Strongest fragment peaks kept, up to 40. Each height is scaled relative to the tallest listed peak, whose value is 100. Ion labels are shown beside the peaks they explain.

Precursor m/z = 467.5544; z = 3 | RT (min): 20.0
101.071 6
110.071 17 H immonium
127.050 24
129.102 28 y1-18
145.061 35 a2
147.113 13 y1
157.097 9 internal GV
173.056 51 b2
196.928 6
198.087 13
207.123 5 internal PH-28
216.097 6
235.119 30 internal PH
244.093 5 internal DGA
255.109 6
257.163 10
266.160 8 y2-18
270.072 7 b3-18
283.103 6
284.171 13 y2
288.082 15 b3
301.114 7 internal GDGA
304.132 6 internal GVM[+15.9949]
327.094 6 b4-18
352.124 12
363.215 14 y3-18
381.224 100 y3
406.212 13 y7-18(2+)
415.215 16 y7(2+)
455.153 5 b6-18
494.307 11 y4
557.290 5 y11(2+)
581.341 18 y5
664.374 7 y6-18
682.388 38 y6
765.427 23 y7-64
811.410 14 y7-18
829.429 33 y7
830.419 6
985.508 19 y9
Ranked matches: {"DGDGAGVM[+15.9949]TSIPHK": "99%"}
Modified residues: oxidation on M8
Chemical formula: C57H93N17O22S
Error: +0.8 ppm
Bond coverage: 10 of 13
Protein: Glutamate synthase [NADH] (SMACR_02431, A0A8S8ZNE8)
Residues: 93-106
Taxon: Sordaria macrospora

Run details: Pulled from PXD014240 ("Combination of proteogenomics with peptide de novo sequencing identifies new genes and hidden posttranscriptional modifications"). The sample was taken from Sordaria macrospora. Conditions of this sample: strain: R19027 (wild type); genotype: wild type; genome: PRJNA391581; material: mycelium; time: 7 days; medium: BMM liquid medium; method: trypsin digestion, pH 8. Protein digestion was performed with trypsin.